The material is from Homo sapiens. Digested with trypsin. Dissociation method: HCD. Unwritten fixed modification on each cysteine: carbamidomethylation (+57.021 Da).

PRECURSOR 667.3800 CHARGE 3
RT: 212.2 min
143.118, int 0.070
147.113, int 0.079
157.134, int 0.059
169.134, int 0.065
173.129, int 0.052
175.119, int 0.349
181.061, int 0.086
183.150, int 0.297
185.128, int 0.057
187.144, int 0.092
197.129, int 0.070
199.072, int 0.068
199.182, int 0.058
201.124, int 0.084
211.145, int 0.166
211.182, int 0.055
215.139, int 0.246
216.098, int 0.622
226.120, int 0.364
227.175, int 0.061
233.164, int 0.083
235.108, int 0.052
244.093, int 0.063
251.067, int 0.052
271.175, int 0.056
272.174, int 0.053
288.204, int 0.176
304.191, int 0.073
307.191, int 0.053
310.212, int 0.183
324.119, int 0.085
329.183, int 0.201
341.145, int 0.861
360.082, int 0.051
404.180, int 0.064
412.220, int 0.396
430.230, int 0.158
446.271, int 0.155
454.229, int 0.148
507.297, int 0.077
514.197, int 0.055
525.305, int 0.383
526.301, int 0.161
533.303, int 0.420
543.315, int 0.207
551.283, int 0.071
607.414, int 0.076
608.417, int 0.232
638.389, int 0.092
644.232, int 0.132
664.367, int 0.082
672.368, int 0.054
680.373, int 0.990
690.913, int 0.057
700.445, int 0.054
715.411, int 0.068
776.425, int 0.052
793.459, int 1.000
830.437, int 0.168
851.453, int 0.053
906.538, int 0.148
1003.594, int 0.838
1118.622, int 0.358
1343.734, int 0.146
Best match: SQLTIIPQDPILFSGTLR via the M+1 peak
Probability: 0.90
Molecular formula: C91H151N23O27 | Order not shown by the fragments: S1-Q2, P7-Q8, G15-T16
Fragment matches:
175.119: y1
183.150: internal IP-CO
187.144: internal LT-CO
197.129: internal LT-H2O
199.072: b2-NH3
199.182: internal II-CO
211.145: internal IP
215.139: internal LT
216.098: b2
226.120: internal PQ
227.175: internal II
235.108: internal FS
244.093: internal QD
271.175: y2-NH3
288.204: y2
329.183: b3
341.145: internal PQD
412.220: b4-H2O
430.230: b4
446.271: y4
454.229: internal IPQD
525.305: b5-H2O
533.303: y5
543.315: b5
551.283: internal PQDPI
638.389: b6-H2O
664.367: internal PQDPIL
672.368: y12++
680.373: y6
776.425: y7-NH3
793.459: y7
906.538: y8
1003.594: y9
1118.622: y10
1343.734: y12